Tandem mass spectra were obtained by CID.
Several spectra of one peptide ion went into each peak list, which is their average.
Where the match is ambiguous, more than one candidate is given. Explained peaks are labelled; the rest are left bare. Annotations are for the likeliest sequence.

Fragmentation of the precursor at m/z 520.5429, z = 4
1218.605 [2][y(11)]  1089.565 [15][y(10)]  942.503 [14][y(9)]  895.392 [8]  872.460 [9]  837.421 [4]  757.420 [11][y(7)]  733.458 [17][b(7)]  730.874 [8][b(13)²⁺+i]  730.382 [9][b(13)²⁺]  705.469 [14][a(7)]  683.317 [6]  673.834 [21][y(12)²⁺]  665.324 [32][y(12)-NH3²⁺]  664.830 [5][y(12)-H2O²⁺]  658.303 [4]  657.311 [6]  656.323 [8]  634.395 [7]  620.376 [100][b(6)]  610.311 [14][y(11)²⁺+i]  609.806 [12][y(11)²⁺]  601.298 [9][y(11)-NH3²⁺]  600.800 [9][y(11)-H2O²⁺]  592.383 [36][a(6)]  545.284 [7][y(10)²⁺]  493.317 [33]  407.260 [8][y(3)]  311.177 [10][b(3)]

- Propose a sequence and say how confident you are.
  1) GRPPLVLQEFANHGGVLFK (confidence 0.99)

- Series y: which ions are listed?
  y3, y7, y9, y10, y11 and y12.